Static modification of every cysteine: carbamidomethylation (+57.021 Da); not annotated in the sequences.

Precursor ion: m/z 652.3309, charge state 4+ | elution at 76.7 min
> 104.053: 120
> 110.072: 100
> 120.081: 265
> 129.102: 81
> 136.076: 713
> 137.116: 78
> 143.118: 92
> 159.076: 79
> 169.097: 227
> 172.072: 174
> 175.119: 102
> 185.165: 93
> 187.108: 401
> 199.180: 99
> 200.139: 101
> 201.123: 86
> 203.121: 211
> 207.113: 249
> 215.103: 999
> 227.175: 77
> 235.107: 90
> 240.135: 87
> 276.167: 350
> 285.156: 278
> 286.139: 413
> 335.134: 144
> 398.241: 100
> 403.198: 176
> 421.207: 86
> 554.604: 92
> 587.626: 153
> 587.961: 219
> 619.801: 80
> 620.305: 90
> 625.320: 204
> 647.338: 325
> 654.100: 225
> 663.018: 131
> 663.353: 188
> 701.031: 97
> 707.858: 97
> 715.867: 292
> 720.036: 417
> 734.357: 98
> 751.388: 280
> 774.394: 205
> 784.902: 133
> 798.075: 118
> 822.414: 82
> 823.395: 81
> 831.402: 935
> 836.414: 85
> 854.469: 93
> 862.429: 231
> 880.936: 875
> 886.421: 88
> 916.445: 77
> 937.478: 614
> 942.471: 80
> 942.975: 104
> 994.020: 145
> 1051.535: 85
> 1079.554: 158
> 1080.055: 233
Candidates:
- VDAYGNLLVCAHGFNFIRGPETR: 99%
Elemental formula: C116H176N34O33S
Precursor error: +3.3 ppm
Measured neutral mass: 2605.294 Da
Fragment annotation: 110.072 = imm H; 120.081 = imm F; 136.076 = imm Y; 172.072 = int. GN; 175.119 = y1; 187.108 = a2; 199.180 = int. LL-28; 207.113 = int. AY-28; 215.103 = b2; 227.175 = int. LL; 235.107 = int. AY; 276.167 = y2; 285.156 = int. GNL; 286.139 = b3; 335.134 = int. YGN; 398.241 = int. GNLL; 554.604 = y14^3; 587.626 = y15^3; 587.961 = y15^3 iso1; 625.320 = y16^3; 647.338 = y11^2; 663.018 = y17^3; 663.353 = y17^3 iso1; 701.031 = y18^3; 715.867 = y12^2; 720.036 = y19^3; 751.388 = y13^2; 774.394 = y20^3; 798.075 = y21^3; 831.402 = y14^2; 836.414 = y22^3; 880.936 = y15^2; 937.478 = y16^2; 994.020 = y17^2; 1079.554 = y19^2; 1080.055 = y19^2 iso1

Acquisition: The sample was obtained from Homo sapiens. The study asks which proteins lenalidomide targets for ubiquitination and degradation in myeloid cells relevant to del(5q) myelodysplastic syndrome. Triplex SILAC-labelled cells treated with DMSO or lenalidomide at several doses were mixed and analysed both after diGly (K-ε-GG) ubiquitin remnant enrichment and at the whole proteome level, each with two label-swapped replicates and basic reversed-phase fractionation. The sample: extract: whole proteome; method: triplex SILAC (light/medium/heavy), basic reversed-phase fractionation, Q Exactive; silac mix: light DMSO, medium lenalidomide 1 uM, heavy lenalidomide 10 uM; fraction: 04. Enzyme used for proteolysis: trypsin. Peptides were fragmented with HCD.